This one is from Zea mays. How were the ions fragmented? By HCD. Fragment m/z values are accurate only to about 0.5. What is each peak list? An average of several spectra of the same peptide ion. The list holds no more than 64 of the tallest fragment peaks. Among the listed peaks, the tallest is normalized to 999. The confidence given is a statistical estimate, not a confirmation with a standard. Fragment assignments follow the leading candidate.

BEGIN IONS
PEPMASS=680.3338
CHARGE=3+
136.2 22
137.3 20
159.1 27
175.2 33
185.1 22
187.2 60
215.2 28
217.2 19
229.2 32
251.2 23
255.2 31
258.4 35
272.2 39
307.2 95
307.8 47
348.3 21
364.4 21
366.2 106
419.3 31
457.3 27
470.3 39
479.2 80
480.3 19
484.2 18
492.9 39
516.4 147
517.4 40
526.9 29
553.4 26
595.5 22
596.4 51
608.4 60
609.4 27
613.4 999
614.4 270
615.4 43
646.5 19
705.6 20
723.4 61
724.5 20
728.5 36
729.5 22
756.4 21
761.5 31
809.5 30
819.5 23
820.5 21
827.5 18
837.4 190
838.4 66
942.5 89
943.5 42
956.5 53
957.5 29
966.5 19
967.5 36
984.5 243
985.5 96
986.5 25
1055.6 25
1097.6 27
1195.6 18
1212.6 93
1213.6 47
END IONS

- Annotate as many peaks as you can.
  y1 = 175.2; y2 = 272.2; y3 = 419.3; y4 = 516.4; y5 = 613.4; y5(2+) = 307.2; y6 = 728.5; y7 = 827.5; y8 = 942.5; y9 = 1055.6; b2 = 229.2; b3 = 366.2; b4 = 479.2; b5 = 608.4; b6 = 723.4; b8 = 984.5; b8(2+) = 492.9; b9 = 1097.6; b10 = 1212.6; y2-NH3 = 255.2; y5-H2O = 595.5; y5-NH3 = 596.4; b3-H2O = 348.3; b8-H2O = 966.5; b7 or y14(2+) = 837.4; b4+i = 480.3; y4+i = 517.4; b5+i = 609.4; y5+i = 614.4; b6+i = 724.5; y6+i = 729.5; y8+i = 943.5; b8+i = 985.5; b10+i = 1213.6

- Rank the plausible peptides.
  DLHLEDNFLDVDPPFPR [almost certain, 99%]

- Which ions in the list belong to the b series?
  b2, b3, b4, b5, b6, b8, b9 and b10.